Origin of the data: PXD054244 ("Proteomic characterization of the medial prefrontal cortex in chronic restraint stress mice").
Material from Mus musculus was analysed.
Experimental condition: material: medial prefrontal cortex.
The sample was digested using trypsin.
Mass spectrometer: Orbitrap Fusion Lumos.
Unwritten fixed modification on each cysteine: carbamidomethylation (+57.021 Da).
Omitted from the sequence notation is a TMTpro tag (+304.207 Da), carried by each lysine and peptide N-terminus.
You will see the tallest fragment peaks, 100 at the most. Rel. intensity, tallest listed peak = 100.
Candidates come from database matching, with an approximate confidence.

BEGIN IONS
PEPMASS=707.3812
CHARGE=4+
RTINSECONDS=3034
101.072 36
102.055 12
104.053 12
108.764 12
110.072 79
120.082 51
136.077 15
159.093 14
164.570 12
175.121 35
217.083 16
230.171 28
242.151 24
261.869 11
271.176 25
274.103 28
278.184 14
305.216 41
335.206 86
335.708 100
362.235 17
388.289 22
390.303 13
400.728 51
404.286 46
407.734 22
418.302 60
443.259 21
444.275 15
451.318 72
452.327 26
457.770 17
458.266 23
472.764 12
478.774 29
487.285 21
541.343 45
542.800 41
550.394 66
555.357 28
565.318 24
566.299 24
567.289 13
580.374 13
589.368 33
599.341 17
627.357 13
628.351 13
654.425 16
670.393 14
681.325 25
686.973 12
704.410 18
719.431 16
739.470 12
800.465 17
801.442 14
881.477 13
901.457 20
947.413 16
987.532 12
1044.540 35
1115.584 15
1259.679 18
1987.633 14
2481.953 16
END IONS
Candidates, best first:
  VHLCAAQLLQLTNLEHDVYER	0.99
Chemical formula: C118[13C]7H201N33[15N]2O37S
Calculated mass: 2825.4819 Da
Explained intensity: 31%
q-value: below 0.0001
Precursor neutral mass: 2825.496 Da
Ion assignments:
  101.072 immonium Q
  102.055 immonium E
  110.072 immonium H
  136.077 immonium Y
  175.121 y1
  271.176 b2^2+
  305.216 cleaved tag
  404.286 b1
  407.734 b4^2+
  443.259 b5^2+
  478.774 b6^2+
  541.343 b2
  542.800 b7^2+
  566.299 y4
  599.341 b8^2+
  654.425 b3
  681.325 y5
  947.413 y7